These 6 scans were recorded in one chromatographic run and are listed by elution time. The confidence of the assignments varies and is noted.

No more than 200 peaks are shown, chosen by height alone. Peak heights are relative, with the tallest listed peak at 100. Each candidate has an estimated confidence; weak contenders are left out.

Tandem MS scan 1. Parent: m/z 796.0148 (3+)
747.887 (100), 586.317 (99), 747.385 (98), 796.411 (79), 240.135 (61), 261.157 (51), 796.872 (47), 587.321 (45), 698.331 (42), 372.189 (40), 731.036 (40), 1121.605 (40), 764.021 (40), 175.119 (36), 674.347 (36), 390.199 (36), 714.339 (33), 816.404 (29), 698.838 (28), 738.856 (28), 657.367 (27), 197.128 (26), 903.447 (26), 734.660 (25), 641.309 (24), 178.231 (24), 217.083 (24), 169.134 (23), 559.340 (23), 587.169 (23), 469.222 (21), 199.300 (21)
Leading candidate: GT[+79.9663]VTGERQSGDGQESTEPVENK picked at isotope +1 - 0.40; GTVTGERQS[+79.9663]GDGQESTEPVENK picked at isotope +1 - 0.25; GTVT[+79.9663]GERQSGDGQESTEPVENK picked at isotope +1 - 0.15; other - 0.20
Same sequence; the site is what is uncertain.
Protein: Protein CASC3 (Casc3, Q8K3W3)
Taxon: Mus musculus
Measured neutral mass: 2385.023 Da (M+1 peak)
Peak assignments for the first candidate: 240.14 [b3-H3PO4]; 261.16 [y2]; 372.19 [y3-H2O]; 390.20 [y3]; 586.32 [y5]; 587.32 [y5 13C]; 698.33 [y6-NH3]; 816.40 [y7]; 903.45 [y8]

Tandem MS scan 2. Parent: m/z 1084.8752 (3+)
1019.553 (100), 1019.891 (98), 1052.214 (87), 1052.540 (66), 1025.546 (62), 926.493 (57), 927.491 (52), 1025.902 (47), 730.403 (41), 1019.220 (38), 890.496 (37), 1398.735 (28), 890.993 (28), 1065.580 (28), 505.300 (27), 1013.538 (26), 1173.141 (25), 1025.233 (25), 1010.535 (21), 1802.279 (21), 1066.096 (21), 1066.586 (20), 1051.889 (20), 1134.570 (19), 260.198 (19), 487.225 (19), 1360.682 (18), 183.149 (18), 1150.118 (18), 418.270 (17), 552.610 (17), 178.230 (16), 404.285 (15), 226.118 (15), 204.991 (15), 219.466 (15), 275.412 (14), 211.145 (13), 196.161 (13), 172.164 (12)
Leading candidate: MNQLLSRT[+79.9663]PALS[+79.9663]PQRPLTTQQPQSGTLK picked at isotope +1 - 0.65; MNQLLS[+79.9663]RTPALS[+79.9663]PQRPLTTQQPQSGTLK picked at isotope +1 - 0.25; other - 0.10
Same sequence; the site is what is uncertain.
Protein: Synapsin-2 (Syn2, Q64332)
Taxon: Mus musculus
Measured neutral mass: 3251.604 Da (M+1 peak)
Peak assignments for the first candidate: 260.20 [y2]; 418.27 [y4]; 487.23 [b4]; 505.30 [y5]; 730.40 [y7]; 890.50 [y16++]; 890.99 [y16++ 13C]; 926.49 [b8-H3PO4]; 927.49 [b8-H3PO4 13C]; 1051.89 [prec-H3PO4+++]; 1052.21 [prec-H3PO4+++ 13C]; 1052.54 [prec-H3PO4+++ 13C2]; 1065.58 [y20-H3PO4++]; 1398.74 [y13]

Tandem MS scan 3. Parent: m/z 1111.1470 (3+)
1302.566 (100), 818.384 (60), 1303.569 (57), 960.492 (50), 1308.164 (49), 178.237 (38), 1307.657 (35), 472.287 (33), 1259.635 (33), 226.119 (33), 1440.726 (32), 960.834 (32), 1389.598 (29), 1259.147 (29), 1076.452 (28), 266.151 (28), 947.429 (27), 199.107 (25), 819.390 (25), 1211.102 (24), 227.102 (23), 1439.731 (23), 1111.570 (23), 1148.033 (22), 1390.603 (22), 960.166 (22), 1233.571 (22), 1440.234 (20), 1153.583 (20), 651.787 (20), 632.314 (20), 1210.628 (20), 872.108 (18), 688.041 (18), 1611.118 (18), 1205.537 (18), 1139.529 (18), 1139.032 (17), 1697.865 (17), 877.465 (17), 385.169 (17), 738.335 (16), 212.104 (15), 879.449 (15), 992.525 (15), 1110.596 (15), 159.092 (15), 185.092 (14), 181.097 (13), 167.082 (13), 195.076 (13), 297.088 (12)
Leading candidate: KISSESFSSLSSDY[+79.9663]LETSPEEEGEC[+57.0215]PLSR picked at isotope +1 - 0.25; KISSESFSSLSS[+79.9663]DYLETSPEEEGEC[+57.0215]PLSR picked at isotope +1 - 0.10; KISS[+79.9663]ESFSSLSSDYLETSPEEEGEC[+57.0215]PLSR picked at isotope +1 - 0.10; KISSES[+79.9663]FSSLSSDYLETSPEEEGEC[+57.0215]PLSR picked at isotope +1 - 0.10; other - 0.45
Same sequence; the site is what is uncertain.
Measured neutral mass: 3330.419 Da (M+1 peak)
Peak assignments for the first candidate: 472.29 [y4]; 651.79 [y11++]; 818.38 [y7]; 819.39 [y7 13C]; 947.43 [y8]; 1076.45 [y9]; 1153.58 [b11]; 1302.57 [y11]; 1303.57 [y11 13C]; 1389.60 [y12]; 1390.60 [y12 13C]

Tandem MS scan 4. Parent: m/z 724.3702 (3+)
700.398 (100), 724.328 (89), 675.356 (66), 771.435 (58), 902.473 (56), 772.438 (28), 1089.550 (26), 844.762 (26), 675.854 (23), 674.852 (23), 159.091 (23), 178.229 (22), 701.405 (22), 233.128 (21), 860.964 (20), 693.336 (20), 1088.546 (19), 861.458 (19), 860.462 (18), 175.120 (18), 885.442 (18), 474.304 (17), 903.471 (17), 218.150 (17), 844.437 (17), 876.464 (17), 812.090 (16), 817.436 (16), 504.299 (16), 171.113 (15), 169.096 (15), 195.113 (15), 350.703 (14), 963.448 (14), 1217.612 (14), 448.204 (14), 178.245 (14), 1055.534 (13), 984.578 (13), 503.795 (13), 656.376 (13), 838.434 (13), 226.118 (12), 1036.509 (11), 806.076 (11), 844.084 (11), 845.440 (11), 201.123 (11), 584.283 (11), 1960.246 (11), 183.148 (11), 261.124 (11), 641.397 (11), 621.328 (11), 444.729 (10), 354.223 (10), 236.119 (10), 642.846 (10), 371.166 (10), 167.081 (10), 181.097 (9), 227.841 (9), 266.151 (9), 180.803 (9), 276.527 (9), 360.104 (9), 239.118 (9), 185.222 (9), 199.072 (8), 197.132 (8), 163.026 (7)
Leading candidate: RKSLVGT[+79.9663]PYWMAPEVISR picked at isotope +1 - 0.80; RKS[+79.9663]LVGTPYWMAPEVISR picked at isotope +1 - 0.05; other - 0.15
Same sequence; the site is what is uncertain.
Measured neutral mass: 2170.089 Da (M+1 peak)
Peak assignments for the first candidate: 159.09 [immonium W]; 175.12 [y1]; 350.70 [y6++]; 354.22 [b3-H2O]; 474.30 [y4]; 641.40 [b6]; 700.40 [y6]; 701.41 [y6 13C]; 771.44 [y7]; 772.44 [y7 13C]; 885.44 [y8-NH3]; 902.47 [y8]; 903.47 [y8 13C]; 984.58 [b9-H3PO4]; 1088.55 [y9]; 1089.55 [y9 13C]

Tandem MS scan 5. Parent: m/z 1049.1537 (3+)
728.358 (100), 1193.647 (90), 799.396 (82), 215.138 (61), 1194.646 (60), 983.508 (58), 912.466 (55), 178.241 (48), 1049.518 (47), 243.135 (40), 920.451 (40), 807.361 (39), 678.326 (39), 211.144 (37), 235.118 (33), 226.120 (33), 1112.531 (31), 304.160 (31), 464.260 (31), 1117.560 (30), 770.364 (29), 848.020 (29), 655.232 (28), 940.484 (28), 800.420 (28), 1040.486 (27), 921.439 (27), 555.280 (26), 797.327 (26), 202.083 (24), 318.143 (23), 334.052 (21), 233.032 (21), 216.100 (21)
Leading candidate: QN[+0.9840]GDANAVLS[+79.9663]DEEGAGLTQPLALAPTPEER picked at isotope +1 - 0.50; QNGDAN[+0.9840]AVLS[+79.9663]DEEGAGLTQPLALAPTPEER picked at isotope +1 - 0.10; other - 0.40
Measured neutral mass: 3144.439 Da (M+1 peak)
Peak assignments for the first candidate: 216.10 [a2]; 304.16 [y2]; 655.23 [b7-NH3]; 728.36 [y6]; 799.40 [y7]; 912.47 [y8]; 983.51 [y9]; 1193.65 [y11]; 1194.65 [y11 13C]

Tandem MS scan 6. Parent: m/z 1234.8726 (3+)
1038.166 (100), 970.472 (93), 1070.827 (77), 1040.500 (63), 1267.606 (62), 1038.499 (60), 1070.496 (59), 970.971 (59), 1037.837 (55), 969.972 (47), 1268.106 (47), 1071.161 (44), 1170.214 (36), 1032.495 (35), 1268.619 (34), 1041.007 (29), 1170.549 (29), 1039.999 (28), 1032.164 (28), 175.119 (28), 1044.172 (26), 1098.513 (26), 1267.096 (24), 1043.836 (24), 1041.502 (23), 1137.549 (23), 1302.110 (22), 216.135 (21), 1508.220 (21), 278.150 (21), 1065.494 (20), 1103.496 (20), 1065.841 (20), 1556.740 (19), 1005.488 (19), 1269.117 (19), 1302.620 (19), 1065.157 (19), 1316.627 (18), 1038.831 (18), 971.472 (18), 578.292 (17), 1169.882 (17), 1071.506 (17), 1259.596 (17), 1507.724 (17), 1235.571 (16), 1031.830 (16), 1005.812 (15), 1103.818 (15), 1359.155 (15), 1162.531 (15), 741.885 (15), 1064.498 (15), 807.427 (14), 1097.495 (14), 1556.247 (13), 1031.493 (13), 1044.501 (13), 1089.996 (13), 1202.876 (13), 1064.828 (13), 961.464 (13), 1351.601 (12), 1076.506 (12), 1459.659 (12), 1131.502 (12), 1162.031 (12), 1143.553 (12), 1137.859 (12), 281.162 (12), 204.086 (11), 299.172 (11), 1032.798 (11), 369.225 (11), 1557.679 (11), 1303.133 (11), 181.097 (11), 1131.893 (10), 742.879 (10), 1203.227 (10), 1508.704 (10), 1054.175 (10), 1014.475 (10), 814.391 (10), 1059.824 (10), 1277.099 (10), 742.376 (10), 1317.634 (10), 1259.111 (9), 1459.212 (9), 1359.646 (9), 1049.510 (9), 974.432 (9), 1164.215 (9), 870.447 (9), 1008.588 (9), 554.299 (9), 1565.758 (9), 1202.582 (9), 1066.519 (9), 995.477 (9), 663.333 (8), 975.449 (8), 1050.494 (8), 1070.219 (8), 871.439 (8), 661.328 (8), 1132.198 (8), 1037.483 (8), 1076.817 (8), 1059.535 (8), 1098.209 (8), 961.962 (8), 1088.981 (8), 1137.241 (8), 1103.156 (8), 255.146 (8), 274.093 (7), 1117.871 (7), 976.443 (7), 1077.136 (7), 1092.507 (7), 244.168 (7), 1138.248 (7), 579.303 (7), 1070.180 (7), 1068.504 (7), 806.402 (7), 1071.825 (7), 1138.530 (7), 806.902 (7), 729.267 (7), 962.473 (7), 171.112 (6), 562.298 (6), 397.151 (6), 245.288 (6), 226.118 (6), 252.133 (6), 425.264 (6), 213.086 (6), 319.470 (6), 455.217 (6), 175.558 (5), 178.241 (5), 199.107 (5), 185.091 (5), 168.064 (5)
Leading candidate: SKT[+79.9663]PPSNLS[+79.9663]PIEDAS[+79.9663]PTEELRQAAEMEELHR - 0.85; S[+79.9663]KTPPSNLS[+79.9663]PIEDAS[+79.9663]PTEELRQAAEMEELHR - 0.05
Same sequence; the site is what is uncertain.
Matched intensity: 30%
Backbone bonds with an ion: 11 of 30
Protein: Protein bassoon (Bsn, O88737)
Taxon: Mus musculus
Measured neutral mass: 3701.596 Da
Peak assignments for the first candidate: 175.12 [y1]; 199.11 [b2-NH3]; 216.14 [b2]; 299.17 [b3-H3PO4]; 397.15 [b3]; 425.26 [y3]; 455.22 [internal-PIED]; 554.30 [y4]; 741.89 [y12++]; 806.40 [y13++]; 806.90 [y13++ 13C]; 807.43 [b8-H3PO4]; 814.39 [y6]; 961.46 [y16-NH3++]; 961.96 [y16-NH3++ 13C]; 969.97 [y16++]; 970.47 [y16++ 13C]; 970.97 [y16++ 13C2]; 971.47 [y16++ 13C3]; 974.43 [b9-H3PO4]; 1014.48 [y8]; 1040.00 [y18-H3PO4++]; 1040.50 [y18-H3PO4++ 13C]; 1041.01 [y18-H3PO4++ 13C2]; 1041.50 [y18-H3PO4++ 13C3]; 1088.98 [y18++]; 1162.03 [y20-H3PO4++]; 1162.53 [y20-H3PO4++ 13C]; 1267.10 [y22-H3PO4++]; 1267.61 [y22-H3PO4++ 13C]; 1268.11 [y22-H3PO4++ 13C2]; 1268.62 [y22-H3PO4++ 13C3]

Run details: The sample derives from Mus musculus. Recorded for this sample: strain: C57; material: sensorimotor cortex homogenate; treatment: monomeric alpha-synuclein (control); time: 3 months post-injection; extract: phosphopeptide enrichment (PolyMAC). Digestion enzyme: trypsin. The peptide ions were fragmented by HCD; the mass spectrometer was Orbitrap Fusion Lumos.